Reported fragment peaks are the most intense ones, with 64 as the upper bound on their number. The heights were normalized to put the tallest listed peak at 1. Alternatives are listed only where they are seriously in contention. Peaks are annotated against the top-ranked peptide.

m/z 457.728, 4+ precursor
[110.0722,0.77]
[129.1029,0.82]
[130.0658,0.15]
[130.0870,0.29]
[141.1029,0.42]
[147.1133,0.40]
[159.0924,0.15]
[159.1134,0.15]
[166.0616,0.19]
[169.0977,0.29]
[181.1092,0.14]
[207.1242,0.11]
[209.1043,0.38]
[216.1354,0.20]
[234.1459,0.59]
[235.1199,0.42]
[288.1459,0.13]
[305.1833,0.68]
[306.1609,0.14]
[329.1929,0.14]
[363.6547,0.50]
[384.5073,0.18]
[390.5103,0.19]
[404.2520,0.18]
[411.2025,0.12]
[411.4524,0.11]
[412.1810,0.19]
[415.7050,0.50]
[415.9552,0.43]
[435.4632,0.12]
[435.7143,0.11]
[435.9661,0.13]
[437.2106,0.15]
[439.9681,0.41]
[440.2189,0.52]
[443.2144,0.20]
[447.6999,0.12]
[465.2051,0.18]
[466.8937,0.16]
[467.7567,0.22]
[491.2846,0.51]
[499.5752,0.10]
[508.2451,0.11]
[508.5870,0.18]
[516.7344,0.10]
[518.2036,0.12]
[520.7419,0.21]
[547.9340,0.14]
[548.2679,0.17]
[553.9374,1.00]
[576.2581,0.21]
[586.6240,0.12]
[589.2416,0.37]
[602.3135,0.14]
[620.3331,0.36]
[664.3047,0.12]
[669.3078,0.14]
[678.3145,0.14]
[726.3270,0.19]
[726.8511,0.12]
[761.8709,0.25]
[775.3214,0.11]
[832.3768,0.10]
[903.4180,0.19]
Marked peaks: {"147.11": "y1 +K", "234.15": "y2 +S", "305.18": "y3 +A", "404.25": "y4 +V", "491.28": "y5 +S", "620.33": "y6 +E", "467.76": "y8++ +WK", "761.87": "y13++", "553.94": "y14+++ +H", "415.71": "y14++++", "439.97": "y15++++ +P", "169.10": "b2 +AP", "306.16": "b3 +H", "447.70": "b8++", "669.31": "b11++ +WKE", "129.10": "y1-H2O", "130.09": "y1-NH3", "216.14": "y2-H2O", "602.31": "y6-H2O", "288.15": "b3-H2O", "141.10": "a2", "181.11": "int(HA-CO)", "207.12": "int(PH-CO)", "209.10": "int(HA)", "235.12": "int(PH)", "518.20": "int(MDRD)", "110.07": "H immonium", "159.09": "W immonium", "415.96": "y14++++ M+1", "440.22": "y15++++ M+1"}
Leading candidate: APHAMDRDWKESVASK
Match confidence: very strong
Calculated mass: 1826.8734 Da
Intensity explained: 66%
From protein: Cell division cycle protein 20 homolog B (CDC20B, Q86Y33)
Measured neutral mass: 1826.883 Da

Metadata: Sampled organism(s): Homo sapiens. Digestion protease: trypsin. Tandem mass spectra were obtained by HCD.